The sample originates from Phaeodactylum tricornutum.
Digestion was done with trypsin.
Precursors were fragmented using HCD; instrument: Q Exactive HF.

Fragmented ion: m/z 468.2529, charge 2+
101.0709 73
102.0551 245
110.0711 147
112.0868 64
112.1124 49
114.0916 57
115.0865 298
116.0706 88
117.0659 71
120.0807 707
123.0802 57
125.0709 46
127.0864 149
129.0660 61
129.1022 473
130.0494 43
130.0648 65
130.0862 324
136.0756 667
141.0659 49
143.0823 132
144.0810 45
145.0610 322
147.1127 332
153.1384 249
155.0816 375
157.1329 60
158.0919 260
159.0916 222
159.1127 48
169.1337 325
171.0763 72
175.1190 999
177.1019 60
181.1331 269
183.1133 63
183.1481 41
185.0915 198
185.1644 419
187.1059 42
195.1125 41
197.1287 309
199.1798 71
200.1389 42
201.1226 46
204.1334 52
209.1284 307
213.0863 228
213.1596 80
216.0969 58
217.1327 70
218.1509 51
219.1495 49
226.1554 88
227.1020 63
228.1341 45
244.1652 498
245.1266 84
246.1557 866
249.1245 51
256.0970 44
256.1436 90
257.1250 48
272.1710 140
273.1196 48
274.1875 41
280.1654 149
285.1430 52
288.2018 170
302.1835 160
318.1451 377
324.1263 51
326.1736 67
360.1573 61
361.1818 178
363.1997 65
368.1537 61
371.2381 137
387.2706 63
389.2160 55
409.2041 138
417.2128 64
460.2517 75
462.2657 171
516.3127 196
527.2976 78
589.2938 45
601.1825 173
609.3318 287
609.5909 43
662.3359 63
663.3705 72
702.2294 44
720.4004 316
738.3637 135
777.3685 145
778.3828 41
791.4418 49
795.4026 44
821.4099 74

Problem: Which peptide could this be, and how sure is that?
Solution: SGAGFELVR [confident, 99%]

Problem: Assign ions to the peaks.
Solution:
mz,ion
175.1190,y1
120.0807,imm(F)
145.0610,b2
720.4004,y6
158.0919,y1-NH3
102.0551,imm(E)
516.3127,y4
245.1266,a4
117.0659,a2
112.0868,imm(R-NH3)
387.2706,y3
216.0969,b3
791.4418,y7
273.1196,b4
274.1875,y2

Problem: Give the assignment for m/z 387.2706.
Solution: The identity of the m/z 387.2706 peak is y3: the last 3 residues (LVR), charge 1+.